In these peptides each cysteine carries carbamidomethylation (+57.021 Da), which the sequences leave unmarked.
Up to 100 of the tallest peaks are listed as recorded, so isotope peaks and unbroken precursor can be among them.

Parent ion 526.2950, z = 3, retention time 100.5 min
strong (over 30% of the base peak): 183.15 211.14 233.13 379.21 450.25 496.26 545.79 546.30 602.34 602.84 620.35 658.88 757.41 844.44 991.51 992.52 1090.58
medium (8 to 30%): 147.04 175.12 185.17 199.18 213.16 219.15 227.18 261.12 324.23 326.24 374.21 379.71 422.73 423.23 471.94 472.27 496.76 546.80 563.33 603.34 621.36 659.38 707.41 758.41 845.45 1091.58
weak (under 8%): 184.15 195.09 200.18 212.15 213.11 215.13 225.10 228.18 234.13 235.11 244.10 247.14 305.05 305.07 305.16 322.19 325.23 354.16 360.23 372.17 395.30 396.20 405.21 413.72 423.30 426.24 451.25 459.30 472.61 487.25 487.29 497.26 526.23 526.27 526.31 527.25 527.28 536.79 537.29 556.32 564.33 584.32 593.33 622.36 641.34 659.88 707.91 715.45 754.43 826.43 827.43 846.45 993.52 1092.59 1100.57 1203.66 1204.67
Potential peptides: {"YPLIVFSHGLGAFR": "99%"}
PTMs: none
Formula: C77H113N19O17
Theoretical neutral mass: 1575.8562 Da
Precursor error: +4.4 ppm
Share of listed intensity explained: 94%
Bond coverage: 12 of 13
Protein: Platelet-activating factor acetylhydrolase (Pla2g7, Q60963)
Location: 143-156
Taxon: Mus musculus
Order taken from the database: G11-A12
Explained peaks:
m/z 175.12: y1
m/z 322.19: y2
m/z 450.25: y4
m/z 563.33: y5
m/z 620.35: y6
m/z 757.41: y7
m/z 379.21: y7^2
m/z 844.44: y8
m/z 422.73: y8^2
m/z 991.51: y9
m/z 496.26: y9^2
m/z 1090.58: y10
m/z 545.79: y10^2
m/z 1203.66: y11
m/z 602.34: y11^2
m/z 658.88: y12^2
m/z 707.41: y13^2
m/z 471.94: y13^3
m/z 261.12: b2
m/z 374.21: b3
m/z 487.29: b4
m/z 305.16: y2-NH3
m/z 826.43: y8-H2O
m/z 413.72: y8-H2O^2
m/z 487.25: y9-H2O^2
m/z 536.79: y10-H2O^2
m/z 593.33: y11-H2O^2
m/z 233.13: a2
m/z 459.30: a4
m/z 183.15: internal-PL-CO
m/z 185.17: internal-IV-CO
m/z 195.09: internal-HG
m/z 199.18: internal-LI-CO
m/z 211.14: internal-PL
m/z 213.16: internal-IV
m/z 219.15: internal-VF-CO
m/z 225.10: internal-SH
m/z 227.18: internal-LI
m/z 235.11: internal-FS
m/z 247.14: internal-VF
m/z 324.23: internal-PLI
m/z 326.24: internal-LIV
m/z 354.16: internal-FSH-H2O
m/z 360.23: internal-IVF
m/z 372.17: internal-FSH
m/z 423.30: internal-PLIV
m/z 184.15: internal-PL-CO+i
m/z 200.18: internal-LI-CO+i
m/z 212.15: internal-PL+i
m/z 228.18: internal-LI+i
m/z 234.13: a2+i
m/z 325.23: internal-PLI+i
m/z 379.71: y7^2+i
m/z 423.23: y8^2+i
m/z 451.25: y4+i
m/z 472.27: y13^3+i
m/z 472.61: y13^3+2i
m/z 496.76: y9^2+i
m/z 497.26: y9^2+2i
m/z 537.29: y10-H2O^2+i
m/z 546.30: y10^2+i
m/z 546.80: y10^2+2i
m/z 564.33: y5+i
m/z 602.84: y11^2+i
m/z 603.34: y11^2+2i
m/z 621.36: y6+i
m/z 622.36: y6+2i
m/z 659.38: y12^2+i
m/z 659.88: y12^2+2i
m/z 707.91: y13^2+i
m/z 758.41: y7+i
m/z 845.45: y8+i
m/z 846.45: y8+2i
m/z 992.52: y9+i
m/z 993.52: y9+2i
m/z 1091.58: y10+i
m/z 1092.59: y10+2i
m/z 1204.67: y11+i

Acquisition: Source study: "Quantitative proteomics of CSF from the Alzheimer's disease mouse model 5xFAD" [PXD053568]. Sample: Mus musculus. Conditions of this sample: material: cerebrospinal fluid. The protein sample was treated with trypsin for digestion. For these measurements the instrument was Q Exactive HF and fragmentation was done by HCD.